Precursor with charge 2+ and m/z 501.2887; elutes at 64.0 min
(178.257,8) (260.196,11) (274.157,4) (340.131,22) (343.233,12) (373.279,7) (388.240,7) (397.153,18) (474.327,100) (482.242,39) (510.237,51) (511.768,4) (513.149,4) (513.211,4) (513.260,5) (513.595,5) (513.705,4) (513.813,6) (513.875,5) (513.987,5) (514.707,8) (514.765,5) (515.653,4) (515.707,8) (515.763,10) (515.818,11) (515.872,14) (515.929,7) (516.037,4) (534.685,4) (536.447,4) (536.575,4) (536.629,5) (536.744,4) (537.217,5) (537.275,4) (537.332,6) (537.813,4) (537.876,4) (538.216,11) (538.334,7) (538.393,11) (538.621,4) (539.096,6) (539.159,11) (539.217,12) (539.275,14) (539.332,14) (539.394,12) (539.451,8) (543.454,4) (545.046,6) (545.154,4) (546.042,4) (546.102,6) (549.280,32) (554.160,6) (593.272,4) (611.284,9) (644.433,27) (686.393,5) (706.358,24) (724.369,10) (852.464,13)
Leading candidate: EPMGITLKL
Reliability: confident
Also possible: -
Elemental formula: C45H80N10O13S
Monoisotopic mass: 1000.5627 Da
Matched intensity: 41%
Cleavages seen: 5 of 8
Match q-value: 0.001
Stretches of unproven order: E1-P2, G4-I5, K8-L9
Identified fragments:
(178.257,8)(?) (260.196,11)(y2+) (274.157,4)(?) (340.131,22)(b3-H2O+) (343.233,12)(internal TLK) (373.279,7)(y3+) (388.240,7)(y7++) (397.153,18)(b4-H2O+) (474.327,100)(y4+) (482.242,39)(?) (510.237,51)(b5-H2O+) (511.768,4)(?) (513.149,4)(?) (513.211,4)(?) (513.260,5)(?) (513.595,5)(?) (513.705,4)(?) (513.813,6)(?) (513.875,5)(?) (513.987,5)(?) (514.707,8)(?) (514.765,5)(?) (515.653,4)(?) (515.707,8)(?) (515.763,10)(?) (515.818,11)(?) (515.872,14)(?) (515.929,7)(?) (516.037,4)(?) (534.685,4)(?) (536.447,4)(?) (536.575,4)(?) (536.629,5)(?) (536.744,4)(?) (537.217,5)(?) (537.275,4)(?) (537.332,6)(?) (537.813,4)(?) (537.876,4)(?) (538.216,11)(?) (538.334,7)(?) (538.393,11)(?) (538.621,4)(?) (539.096,6)(?) (539.159,11)(?) (539.217,12)(?) (539.275,14)(?) (539.332,14)(?) (539.394,12)(?) (539.451,8)(?) (543.454,4)(?) (545.046,6)(?) (545.154,4)(?) (546.042,4)(?) (546.102,6)(?) (549.280,32)(?) (554.160,6)(?) (593.272,4)(?) (611.284,9)(b6-H2O+) (644.433,27)(y6+) (686.393,5)(?) (706.358,24)(?) (724.369,10)(b7-H2O+) (852.464,13)(b8-H2O+)

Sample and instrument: The sample originates from Homo sapiens. Sample details: material: brain tumor tissue; clinical group: medulloblastoma; extract: HLA class I immunoprecipitation (W6/32). The spectra come from peptides that were not subjected to protease digestion. Data were collected with CID fragmentation on Orbitrap Fusion Lumos.